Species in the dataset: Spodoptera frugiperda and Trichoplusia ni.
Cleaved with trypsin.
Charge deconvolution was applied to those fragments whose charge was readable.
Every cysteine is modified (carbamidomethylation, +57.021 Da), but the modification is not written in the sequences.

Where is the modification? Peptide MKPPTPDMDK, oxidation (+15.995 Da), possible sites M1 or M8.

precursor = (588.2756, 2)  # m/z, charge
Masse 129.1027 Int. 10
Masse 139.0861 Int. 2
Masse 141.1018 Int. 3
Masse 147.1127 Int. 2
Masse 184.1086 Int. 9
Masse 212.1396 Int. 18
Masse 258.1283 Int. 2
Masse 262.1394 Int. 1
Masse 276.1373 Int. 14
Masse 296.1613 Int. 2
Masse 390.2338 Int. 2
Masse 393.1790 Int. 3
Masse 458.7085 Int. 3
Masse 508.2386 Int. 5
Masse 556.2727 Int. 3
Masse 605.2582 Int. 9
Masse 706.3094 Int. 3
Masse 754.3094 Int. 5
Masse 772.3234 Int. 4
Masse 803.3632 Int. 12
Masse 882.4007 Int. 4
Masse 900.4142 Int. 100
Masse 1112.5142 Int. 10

Supporting ion data: b2 at 276.1373, y7 at 803.3632 and y8 at 900.4142. Fit: M1, not M8. Answer: M1 (M[+15.9949]KPPTPDMDK).

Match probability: 99%
Ion assignments:
129.1027 y1-H2O
147.1127 y1
212.1396 b2-CH4SO
258.1283 b2-H2O
262.1394 y2
276.1373 b2
296.1613 internal PPT
393.1790 y3
508.2386 internal PPTPD
556.2727 prec-CH4SO^2
605.2582 y5
706.3094 y6
803.3632 y7
882.4007 y8-H2O
900.4142 y8